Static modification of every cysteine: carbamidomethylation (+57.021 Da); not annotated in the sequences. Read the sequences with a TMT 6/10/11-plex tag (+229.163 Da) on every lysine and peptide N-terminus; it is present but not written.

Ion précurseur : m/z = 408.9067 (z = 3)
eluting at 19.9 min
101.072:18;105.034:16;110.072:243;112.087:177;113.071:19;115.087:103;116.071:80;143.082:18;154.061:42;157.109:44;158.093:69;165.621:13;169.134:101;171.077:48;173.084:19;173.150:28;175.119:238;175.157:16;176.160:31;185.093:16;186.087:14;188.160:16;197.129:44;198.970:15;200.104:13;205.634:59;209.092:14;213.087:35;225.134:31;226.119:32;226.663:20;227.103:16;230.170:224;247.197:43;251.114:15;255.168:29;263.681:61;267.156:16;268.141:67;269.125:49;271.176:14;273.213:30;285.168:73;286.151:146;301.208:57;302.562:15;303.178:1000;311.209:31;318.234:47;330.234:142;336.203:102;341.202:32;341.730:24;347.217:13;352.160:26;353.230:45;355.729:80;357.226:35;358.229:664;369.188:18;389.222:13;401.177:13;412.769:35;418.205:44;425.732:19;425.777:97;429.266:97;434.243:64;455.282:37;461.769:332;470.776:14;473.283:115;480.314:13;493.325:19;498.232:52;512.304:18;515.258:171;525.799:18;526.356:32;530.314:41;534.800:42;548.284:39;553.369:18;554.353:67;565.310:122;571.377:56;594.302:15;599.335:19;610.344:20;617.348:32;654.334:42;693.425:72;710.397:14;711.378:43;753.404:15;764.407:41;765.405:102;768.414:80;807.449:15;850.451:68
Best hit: QPVRPDQR, very high
PTMs: only the fixed ones; Elemental formula: C49[13C]4H90N17[15N]O15; Calculated monoisotopic mass: 1223.6938 Da; Intensity explained: 62%; Observed mass: 1223.698 Da
Assignments: 101.072 [imm. Q], 112.087 [imm. R-NH3], 157.109 [y1-H2O], 158.093 [y1-NH3], 169.134 [int(PV-CO)], 175.119 [y1], 185.093 [int(PD-CO)], 197.129 [int(PV)], 213.087 [int(PD)], 230.170 [whole tag], 285.168 [y2-H2O], 286.151 [y2-NH3], 303.178 [y2], 330.234 [a1], 347.217 [b4-NH3 2+], 353.230 [int(PVR)], 355.729 [b4 2+], 358.229 [b1], 369.188 [int(RPD)], 401.177 [y3-NH3], 418.205 [y3], 425.732 [y7-NH3 2+], 434.243 [y7 2+], 455.282 [b2], 461.769 [b6 2+], 498.232 [y4-NH3], 515.258 [y4], 525.799 [b7 2+], 526.356 [a3], 554.353 [b3], 565.310 [int(PVRPD)], 654.334 [y5-NH3], 693.425 [b4-NH3], 753.404 [y6-NH3], 850.451 [y7-NH3]

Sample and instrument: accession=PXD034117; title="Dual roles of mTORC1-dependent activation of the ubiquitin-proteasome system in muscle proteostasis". Organism(s): Mus musculus. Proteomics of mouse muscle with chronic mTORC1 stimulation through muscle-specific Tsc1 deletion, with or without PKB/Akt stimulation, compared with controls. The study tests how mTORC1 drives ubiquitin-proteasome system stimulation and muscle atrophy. Conditions of this sample: material: skeletal muscle. The digesting enzyme was trypsin. The peptides were measured on Q Exactive HF.